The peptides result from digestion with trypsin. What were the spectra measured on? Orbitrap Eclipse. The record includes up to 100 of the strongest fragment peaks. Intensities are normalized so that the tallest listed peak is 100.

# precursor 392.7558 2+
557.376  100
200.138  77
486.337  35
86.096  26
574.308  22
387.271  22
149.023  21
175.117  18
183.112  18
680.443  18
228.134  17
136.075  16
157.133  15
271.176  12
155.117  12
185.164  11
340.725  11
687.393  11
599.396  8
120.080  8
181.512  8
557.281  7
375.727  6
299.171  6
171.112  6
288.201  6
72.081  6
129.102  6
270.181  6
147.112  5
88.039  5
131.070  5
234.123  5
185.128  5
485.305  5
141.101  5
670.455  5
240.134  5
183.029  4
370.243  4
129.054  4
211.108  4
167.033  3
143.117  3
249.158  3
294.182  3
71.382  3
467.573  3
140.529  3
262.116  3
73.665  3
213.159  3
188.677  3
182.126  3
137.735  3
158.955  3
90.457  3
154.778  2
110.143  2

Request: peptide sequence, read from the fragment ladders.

Since the precursor at m/z 392.7558 has charge 2+, its neutral mass is 783.497 Da.

y ions read from the C-terminal end; the starting point is water plus a proton (19.018):
y1 175.117: +156.099 = R
y2 288.201: +113.084 = L/I
y3 387.271: +99.070 = V
y4 486.337: +99.066 = V
Beyond the last y ion, up to the whole peptide (MH+): 298.17 = a gap, left open

Take a proton (1.007) as the start and read the b series from the N-terminus:
b2 171.112: +170.105 = a gap that could be A + V, or G + L/I
b3 299.171: +128.059 = Q

Partial sequence: [170.105 Da]QVVLR. L stands for leucine or isoleucine, which have the same mass.

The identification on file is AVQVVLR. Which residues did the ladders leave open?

Gap 170.105 -> AV (170.106)
Peptide mass: 783.497 Da (calculated).

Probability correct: 95%
Annotation: 175.12 -> y1 | 288.20 -> y2 | 387.27 -> y3 | 486.34 -> y4 | 171.11 -> b2 | 299.17 -> b3 | 370.24 -> y3-17 | 143.12 -> a2 | 271.18 -> a3 | 72.08 -> Imm-V | 86.10 -> Imm-L/I